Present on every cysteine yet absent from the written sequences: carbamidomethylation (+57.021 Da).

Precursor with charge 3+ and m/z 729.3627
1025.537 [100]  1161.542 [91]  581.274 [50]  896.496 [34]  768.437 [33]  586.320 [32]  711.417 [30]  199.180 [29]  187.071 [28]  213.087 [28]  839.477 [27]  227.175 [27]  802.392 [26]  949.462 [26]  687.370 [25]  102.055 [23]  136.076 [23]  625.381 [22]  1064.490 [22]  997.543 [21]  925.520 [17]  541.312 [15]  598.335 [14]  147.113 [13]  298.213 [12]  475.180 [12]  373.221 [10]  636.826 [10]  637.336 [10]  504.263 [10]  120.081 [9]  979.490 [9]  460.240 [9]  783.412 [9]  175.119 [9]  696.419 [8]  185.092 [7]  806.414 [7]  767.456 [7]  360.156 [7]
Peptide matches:
  GRDVIGLGAGEPDFDTPDNIK - 99%
PTMs: none
Theoretical neutral mass: 2185.0651 Da
Precursor error: +0.5 ppm
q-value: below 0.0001
Neutral mass: 2185.066 Da
Residues whose order the peaks leave open: G1-I5, P17-I20
Interpreted peaks:
102.055,Imm-E
120.081,Imm-F
147.113,y1
185.092,internal-PD-CO
187.071,internal-GE
213.087,internal-PD
360.156,internal-PDF
475.180,internal-PDFD
504.263,b11-H2O 2+
541.312,b5
581.274,y10 2+
586.320,y5
598.335,b6
687.370,y6
711.417,b7
768.437,b8
802.392,y7
839.477,b9
896.496,b10
949.462,y8
997.543,a11
1025.537,b11
1064.490,y9
1161.542,y10

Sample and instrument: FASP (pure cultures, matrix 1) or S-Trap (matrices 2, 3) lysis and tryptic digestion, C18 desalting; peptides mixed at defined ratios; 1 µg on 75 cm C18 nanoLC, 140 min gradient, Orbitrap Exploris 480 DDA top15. Proteolytic enzyme: trypsin. Spectra from Orbitrap Exploris 480, fragmentation method HCD.